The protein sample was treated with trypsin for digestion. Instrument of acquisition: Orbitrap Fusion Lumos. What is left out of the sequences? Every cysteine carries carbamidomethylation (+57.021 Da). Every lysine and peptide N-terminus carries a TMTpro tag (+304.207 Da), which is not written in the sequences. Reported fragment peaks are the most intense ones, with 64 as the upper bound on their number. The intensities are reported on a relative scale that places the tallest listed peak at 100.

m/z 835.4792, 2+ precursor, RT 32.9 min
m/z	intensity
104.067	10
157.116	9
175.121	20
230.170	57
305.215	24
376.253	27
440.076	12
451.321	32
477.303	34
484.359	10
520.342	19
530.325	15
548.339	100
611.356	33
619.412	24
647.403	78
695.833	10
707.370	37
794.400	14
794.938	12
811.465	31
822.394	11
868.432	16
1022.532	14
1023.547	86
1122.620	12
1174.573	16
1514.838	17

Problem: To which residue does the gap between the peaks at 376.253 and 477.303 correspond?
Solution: The gap is 101.050, which matches threonine (T), residue mass 101.048.

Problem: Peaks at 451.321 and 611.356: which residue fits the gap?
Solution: The gap equals 160.035 and corresponds to cysteine (C) with carbamidomethylation, which has a residue mass of 160.031.

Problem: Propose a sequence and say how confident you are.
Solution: ATAVPDSLCK (confidence 99%)

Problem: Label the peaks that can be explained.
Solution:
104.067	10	?
157.116	9	?
175.121	20	?
230.170	57	?
305.215	24	tag ion
376.253	27	b1
440.076	12	?
451.321	32	y1
477.303	34	b2
484.359	10	?
520.342	19	a3
530.325	15	b3-H2O
548.339	100	b3
611.356	33	y2
619.412	24	a4
647.403	78	b4
695.833	10	?
707.370	37	?
794.400	14	?
794.938	12	?
811.465	31	y4
822.394	11	?
868.432	16	?
1022.532	14	?
1023.547	86	y6
1122.620	12	y7
1174.573	16	?
1514.838	17	?

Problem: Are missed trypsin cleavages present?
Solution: Zero.

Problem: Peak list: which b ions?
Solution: b1, b2, b3 and b4.